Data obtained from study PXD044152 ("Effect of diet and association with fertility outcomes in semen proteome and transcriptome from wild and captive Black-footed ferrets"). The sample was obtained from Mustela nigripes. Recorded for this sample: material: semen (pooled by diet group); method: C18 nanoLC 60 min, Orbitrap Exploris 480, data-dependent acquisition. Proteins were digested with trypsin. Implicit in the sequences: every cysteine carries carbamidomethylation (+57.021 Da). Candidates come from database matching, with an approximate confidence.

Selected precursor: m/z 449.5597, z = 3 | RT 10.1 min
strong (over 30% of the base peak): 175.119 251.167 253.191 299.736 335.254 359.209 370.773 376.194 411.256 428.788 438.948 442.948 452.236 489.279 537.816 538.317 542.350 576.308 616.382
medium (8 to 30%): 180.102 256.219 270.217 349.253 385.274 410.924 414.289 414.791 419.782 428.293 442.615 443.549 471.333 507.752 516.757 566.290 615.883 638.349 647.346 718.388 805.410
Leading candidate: QSVEADTN(deam)GLRR (0.98)
Modified residues: deamidation on N8
Mass error: -1.0 ppm
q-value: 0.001
Measured neutral mass: 1345.657 Da
Explained peaks: y1+ = 175.119; y4++ = 251.167; y8++ = 452.236; y9-H2O++ = 507.752; y9++ = 516.757; y10++ = 566.290